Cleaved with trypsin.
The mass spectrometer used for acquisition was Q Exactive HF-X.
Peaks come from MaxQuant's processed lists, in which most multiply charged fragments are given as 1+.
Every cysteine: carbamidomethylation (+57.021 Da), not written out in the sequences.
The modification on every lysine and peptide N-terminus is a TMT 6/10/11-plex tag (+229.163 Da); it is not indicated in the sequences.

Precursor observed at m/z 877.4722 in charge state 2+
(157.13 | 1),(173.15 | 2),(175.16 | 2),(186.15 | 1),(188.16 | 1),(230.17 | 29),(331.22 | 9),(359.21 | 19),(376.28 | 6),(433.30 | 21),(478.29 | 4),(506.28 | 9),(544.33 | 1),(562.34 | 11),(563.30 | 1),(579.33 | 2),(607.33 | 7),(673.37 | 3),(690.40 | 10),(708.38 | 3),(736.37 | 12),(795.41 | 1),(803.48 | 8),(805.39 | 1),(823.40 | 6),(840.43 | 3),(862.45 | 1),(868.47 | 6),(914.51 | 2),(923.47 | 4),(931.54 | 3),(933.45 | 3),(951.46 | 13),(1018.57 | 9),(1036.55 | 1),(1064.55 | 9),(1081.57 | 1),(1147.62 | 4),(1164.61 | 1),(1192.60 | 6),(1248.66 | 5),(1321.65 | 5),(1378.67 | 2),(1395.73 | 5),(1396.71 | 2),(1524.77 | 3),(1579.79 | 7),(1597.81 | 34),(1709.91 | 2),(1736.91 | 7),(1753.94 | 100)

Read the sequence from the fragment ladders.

The 2+ precursor ion, m/z 877.4722, has neutral mass 1752.930 Da.

Beginning at water plus a proton (19.018), read the y ions from the C-terminus:
y1 376.28: +357.26 = K(+229.16)
y2 433.30: +57.02 = G
y3 562.34: +129.04 = E
y4 690.40: +128.06 = Q
y5 803.48: +113.08 = L/I
y6 931.54: +128.06 = Q
y7 1018.57: +87.03 = S
y8 1147.62: +129.05 = E
y9 1248.66: +101.04 = T
y10 1395.73: +147.07 = F
Gap from the last y ion to MH+: 358.21 = E with the terminal +229.16

The b series goes from the N-terminus, and its starting value is a proton (1.007):
b1 359.21: +358.20 = E with the terminal +229.16
b2 506.28: +147.07 = F
b3 607.33: +101.05 = T
b4 736.37: +129.04 = E
b5 823.40: +87.03 = S
b6 951.46: +128.06 = Q
b7 1064.55: +113.09 = L/I
b8 1192.60: +128.05 = Q
b9 1321.65: +129.05 = E
b10 1378.67: +57.02 = G
Gap from the last b ion to MH+ - H2O: 357.26 = K(+229.16)

The peptide in the match is EFTESQLQEGK, at 1752.930 Da by calculation. The ladders do not distinguish L from I.

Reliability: high
Peaks accounted for: 230.17 tag ion | 331.22 a(1)+ | 359.21 b(1)+ | 376.28 y(1)+ | 433.30 y(2)+ | 478.29 a(2)+ | 506.28 b(2)+ | 544.33 y(3)-H2O+ | 562.34 y(3)+ | 579.33 a(3)+ | 607.33 b(3)+ | 673.37 y(4)-NH3+ | 690.40 y(4)+ | 708.38 a(4)+ | 736.37 b(4)+ | 795.41 a(5)+ | 803.48 y(5)+ | 805.39 b(5)-H2O+ | 823.40 b(5)+ | 868.47 parent-H2O++ | 914.51 y(6)-NH3+ | 923.47 a(6)+ | 931.54 y(6)+ | 933.45 b(6)-H2O+ | 951.46 b(6)+ | 1018.57 y(7)+ | 1036.55 a(7)+ | 1064.55 b(7)+ | 1147.62 y(8)+ | 1164.61 a(8)+ | 1192.60 b(8)+ | 1248.66 y(9)+ | 1321.65 b(9)+ | 1378.67 b(10)+ | 1395.73 y(10)+ | 1753.94 parent+